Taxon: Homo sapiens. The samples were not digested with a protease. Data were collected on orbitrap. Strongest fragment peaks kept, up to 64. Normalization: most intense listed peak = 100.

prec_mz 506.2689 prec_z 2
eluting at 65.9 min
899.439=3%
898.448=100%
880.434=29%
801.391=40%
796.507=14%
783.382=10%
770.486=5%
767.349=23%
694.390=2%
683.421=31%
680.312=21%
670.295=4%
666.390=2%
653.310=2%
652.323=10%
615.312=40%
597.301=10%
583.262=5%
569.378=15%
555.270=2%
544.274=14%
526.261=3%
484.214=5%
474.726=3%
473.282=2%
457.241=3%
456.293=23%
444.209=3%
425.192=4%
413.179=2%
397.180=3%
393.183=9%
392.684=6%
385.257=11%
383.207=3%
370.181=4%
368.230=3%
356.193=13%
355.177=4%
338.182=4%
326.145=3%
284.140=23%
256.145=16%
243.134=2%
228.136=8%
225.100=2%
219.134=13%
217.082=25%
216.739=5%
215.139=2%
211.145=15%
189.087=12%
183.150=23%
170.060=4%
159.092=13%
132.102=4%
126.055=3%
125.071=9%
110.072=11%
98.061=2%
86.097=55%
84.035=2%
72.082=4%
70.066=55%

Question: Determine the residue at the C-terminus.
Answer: L/I (leucine or isoleucine).

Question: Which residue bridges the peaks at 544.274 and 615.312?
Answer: With a residue mass of 71.037, alanine (A) matches the gap of 71.038.

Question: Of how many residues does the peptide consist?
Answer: Length: 9 residues.

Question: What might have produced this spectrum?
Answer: LPWASTHSL, 99%

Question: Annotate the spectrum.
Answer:
* 132.102 = y1 +L
* 219.134 = y2 +S
* 356.193 = y3 +H
* 457.241 = y4 +T
* 544.274 = y5 +S
* 615.312 = y6 +A
* 801.391 = y7 +W
* 898.448 = y8 +P
* 211.145 = b2 +LP
* 880.434 = b8
* 338.182 = y3-H2O
* 526.261 = y5-H2O
* 597.301 = y6-H2O
* 783.382 = y7-H2O
* 183.150 = a2
* 189.087 = int(ST)
* 225.100 = int(HS)
* 256.145 = int(PW-CO)
* 284.140 = int(PW)
* 326.145 = int(STH)
* 355.177 = int(PWA)
* 413.179 = int(STHS)
* 680.312 = int(PWASTH)
* 70.066 = imm P
* 86.097 = imm L/I
* 110.072 = imm H
* 159.092 = imm W
Another precursor seems to contribute: SEINIAPRI, 2+, precursor 506.79. Ions: b2 217.082, y3 385.257, b4 444.209, y4 456.293, y5 569.378, y6 683.421, y7 796.507